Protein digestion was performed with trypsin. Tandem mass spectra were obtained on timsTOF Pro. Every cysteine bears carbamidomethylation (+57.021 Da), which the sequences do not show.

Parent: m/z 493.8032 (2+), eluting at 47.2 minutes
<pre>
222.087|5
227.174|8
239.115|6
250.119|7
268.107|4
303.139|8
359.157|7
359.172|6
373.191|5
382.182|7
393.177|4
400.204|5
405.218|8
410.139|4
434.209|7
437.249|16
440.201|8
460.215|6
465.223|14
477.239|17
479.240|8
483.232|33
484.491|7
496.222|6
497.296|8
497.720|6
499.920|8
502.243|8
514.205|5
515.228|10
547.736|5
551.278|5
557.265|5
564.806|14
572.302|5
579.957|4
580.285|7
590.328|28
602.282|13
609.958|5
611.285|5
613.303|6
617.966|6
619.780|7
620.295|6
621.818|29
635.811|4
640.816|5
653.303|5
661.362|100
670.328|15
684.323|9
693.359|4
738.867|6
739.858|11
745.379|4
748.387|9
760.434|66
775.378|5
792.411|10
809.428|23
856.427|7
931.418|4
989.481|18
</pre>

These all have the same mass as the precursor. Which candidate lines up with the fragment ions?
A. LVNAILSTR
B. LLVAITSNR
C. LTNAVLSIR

Option B. Ion types: b and y; matched: 0 for A, 5 for B and 0 for C.

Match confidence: high, 99%
Peaks accounted for: 477.239 y4 | 590.328 y5 | 661.362 y6 | 760.434 y7 | 227.174 b2 | 359.172 y3-NH3 | 460.215 y4-NH3